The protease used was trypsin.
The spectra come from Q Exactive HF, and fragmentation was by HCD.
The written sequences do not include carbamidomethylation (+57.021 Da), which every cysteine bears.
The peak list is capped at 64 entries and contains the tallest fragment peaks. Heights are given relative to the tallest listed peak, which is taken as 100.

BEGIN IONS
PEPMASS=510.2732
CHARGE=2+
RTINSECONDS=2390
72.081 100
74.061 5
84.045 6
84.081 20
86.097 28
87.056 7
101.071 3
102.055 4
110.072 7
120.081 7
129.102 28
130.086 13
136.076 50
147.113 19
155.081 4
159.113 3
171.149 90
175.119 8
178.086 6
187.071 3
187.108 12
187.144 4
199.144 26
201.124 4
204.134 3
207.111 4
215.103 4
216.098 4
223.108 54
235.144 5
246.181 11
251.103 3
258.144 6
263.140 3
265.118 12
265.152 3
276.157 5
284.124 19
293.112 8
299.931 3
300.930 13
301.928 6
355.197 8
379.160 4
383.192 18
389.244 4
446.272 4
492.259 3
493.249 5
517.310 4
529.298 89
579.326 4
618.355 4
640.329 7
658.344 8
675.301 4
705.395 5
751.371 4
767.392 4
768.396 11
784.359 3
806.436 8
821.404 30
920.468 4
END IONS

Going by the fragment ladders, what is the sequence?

A neutral mass of 1018.532 Da follows from the precursor at m/z 510.2732 with charge 2+.

y series, read from the C-terminus, beginning at water plus a proton (19.018):
y1 147.113: +128.095 = K
y2 246.181: +99.068 = V
y? 529.298: +283.117 = possibly P + W (order not shown)
y? 658.344: +129.046 = E
y? 821.404: +163.060 = Y
y? 920.468: +99.064 = V
Spacing between the final y ion and MH+: 99.07 = V

Putting the steps together: VVYE(283.117 Da)VK. This is not a full sequence.

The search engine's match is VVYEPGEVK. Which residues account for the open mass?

- PGE: calculated 283.117, observed 283.117
Peptide mass: 1018.534 Da (calculated).

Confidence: 0.99
Peak identities: y1 +K 147.113, y2 +V 246.181, y5 +PGE 529.298, y5^2 265.152, y6 +E 658.344, y7 +Y 821.404, y8 +V 920.468, b2 +VV 199.144, y1-18 129.102, y1-17 130.086, y6-18 640.329, a2 171.149, internal-PG 155.081, internal-GE 187.071, internal-VY-28 235.144, internal-VY 263.140, internal-YE-28 265.118, internal-EPG 284.124, internal-YE 293.112, internal-PGEV 383.192, V immonium 72.081, E-18 immonium 84.045, K-17 immonium 84.081, E immonium 102.055, Y immonium 136.076